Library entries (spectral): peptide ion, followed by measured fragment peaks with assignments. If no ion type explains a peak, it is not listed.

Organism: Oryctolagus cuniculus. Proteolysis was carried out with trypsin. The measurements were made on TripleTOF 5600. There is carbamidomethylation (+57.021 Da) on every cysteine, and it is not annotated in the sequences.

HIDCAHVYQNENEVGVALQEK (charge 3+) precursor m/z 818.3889
101.07   7% imm. Q
110.07   85% imm. H
129.10   14% y1-H2O
136.08   12% imm. Y
223.16   65% a2
226.08   15% NE-H2O internal
228.13   16% GVA internal
242.15   9% LQ internal
244.09   14% NE internal
251.15   36% b2
258.11   8% QE internal
258.15   18% y2-H2O
276.16   11% y2
292.13   8% YQ internal
341.22   9% GVAL internal
343.16   7% NEV internal
348.17   18% b3-H2O
366.17   14% b3
367.66   59% b6++
386.20   24% y3-H2O
387.19   40% y3-NH3
404.22   18% y3
417.19   20% b7++
484.16   43% DCAH internal
487.18   9% NENE internal
498.73   8% b8++
517.29   19% y4
526.21   21% b4
569.25   43% a5
588.34   30% y5
597.25   100% b5
687.40   8% y6
706.31   92% a6
734.30   72% b6
744.42   50% y7
805.38   21% a7
805.83   16% b13++
833.37   40% b7
843.50   19% y8
996.44   22% b8
1086.57   9% y10
1124.49   16% b9
1238.53   8% b10
1329.67   9% y12
1367.58   14% b11
1481.63   12% b12
Estimated confidence: very high

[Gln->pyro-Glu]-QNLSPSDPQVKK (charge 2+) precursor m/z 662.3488
129.10   10% y1-H2O
147.11   4% y1
173.13   4% LS-CO internal
183.11   3% LS-H2O internal
185.09   5% SP internal
201.12   4% LS internal
226.08   9% b2
226.12   32% PQ internal
228.17   4% VK internal
257.20   4% y2-H2O
275.21   14% y2
282.11   9% PSD-H2O internal
300.12   24% PSD internal
311.17   24% a3
325.19   22% PQV internal
339.17   16% b3
374.27   8% y3
387.15   7% SPSD internal
398.20   3% a4
408.18   9% b4-H2O
409.17   16% b4-NH3
426.20   15% b4
449.75   15% y8++
453.28   8% PQVK internal
493.28   4% y9++
525.23   16% PSDPQ internal
599.39   100% y5
624.30   17% PSDPQV internal
653.35   3% prec-H2O++
714.42   11% y6
801.45   23% y7
880.50   4% y8-H2O
898.50   87% y8
985.53   13% y9
Estimated confidence: very high

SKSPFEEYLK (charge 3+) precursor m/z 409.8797
120.08   100% imm. F
129.10   39% y1-H2O
130.09   15% y1-NH3
136.08   48% imm. Y
147.11   30% y1
198.12   18% b2-H2O
216.13   44% b2
245.13   10% PF internal
260.20   51% y2
265.12   27% EY-CO internal
277.12   7% FE internal
285.15   34% b3-H2O
293.12   19% EY internal
303.17   25% b3
313.19   12% KSP internal
332.16   10% SPF internal
372.23   22% a4
382.20   6% b4-H2O
383.20   6% b4-NH3
400.22   45% b4
404.14   10% EEY-H2O internal
422.16   22% EEY internal
423.26   26% y3
460.26   8% KSPF internal
534.29   28% y4-H2O
535.27   5% y4-NH3
547.29   15% b5
552.30   36% y4
663.33   39% y5-H2O
664.32   4% y5-NH3
681.35   54% y5
828.42   12% y6
Estimated confidence: very high

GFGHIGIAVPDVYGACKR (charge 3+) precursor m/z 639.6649
110.07   23% imm. H
120.08   11% imm. F
136.08   24% imm. Y
175.12   18% y1
185.09   11% PD-CO internal
195.09   11% GH internal
213.09   44% PD internal
286.19   9% y2-NH3
399.18   29% b4
446.22   16% y3-NH3
512.27   30% b5
533.26   11% y9++
569.28   35% b6
591.30   70% y5
654.37   18% a7
682.37   20% b7
725.41   25% a8
737.35   11% y6-NH3
753.40   48% b8
754.36   100% y6
852.46   7% b9
853.44   40% y7
951.45   5% y8-NH3
968.47   38% y8
1048.49   4% y9-NH3
1064.55   5% b11
1065.52   72% y9
1163.63   4% b12
Estimated confidence: very high